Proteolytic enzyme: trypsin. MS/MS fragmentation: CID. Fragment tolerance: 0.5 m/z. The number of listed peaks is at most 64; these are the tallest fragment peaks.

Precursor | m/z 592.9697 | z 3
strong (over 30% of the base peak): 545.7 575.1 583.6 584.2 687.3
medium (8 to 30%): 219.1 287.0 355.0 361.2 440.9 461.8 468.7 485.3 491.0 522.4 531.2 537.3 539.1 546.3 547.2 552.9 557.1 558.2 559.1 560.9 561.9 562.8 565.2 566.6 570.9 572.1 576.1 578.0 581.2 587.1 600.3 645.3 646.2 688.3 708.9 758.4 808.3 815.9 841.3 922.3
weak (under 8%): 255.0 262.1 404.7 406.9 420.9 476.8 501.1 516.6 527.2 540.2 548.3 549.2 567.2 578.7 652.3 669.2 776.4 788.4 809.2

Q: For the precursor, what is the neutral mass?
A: It is 1775.887 Da, since (m/z − 1.00728) × 3 gives that value.

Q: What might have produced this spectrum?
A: KPQFVSPGQM(+31.99)GNIVDK, 90%

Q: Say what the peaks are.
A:
262.1  y2
361.2  y3
645.3  y6
808.3  y7
404.7  y7++
468.7  y8++
545.7  y10++
776.4  y14++
501.1  b4
600.3  b5
687.3  b6
841.3  b8
485.3  b9++
652.3  b12++
708.9  b13++
758.4  b14++
669.2  b6-H2O
815.9  b15++ or y15-H2O++
587.1  parent-H2O+++
646.2  y6 M+1
688.3  b6 M+1
809.2  y7 M+1

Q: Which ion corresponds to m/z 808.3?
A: What appears at m/z 808.3 is y7, namely the last 7 residues (MGNIVDK), charge 1+.

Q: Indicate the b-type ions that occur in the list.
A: b4, b5, b6, b8, b9, b12, b13 and b14.

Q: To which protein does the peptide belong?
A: 2-dehydro-3-deoxyphosphooctonate aldolase (kdsA, Q8XDE7), residues 139 to 154.

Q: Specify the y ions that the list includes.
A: y2, y3, y6, y7, y8, y10 and y14.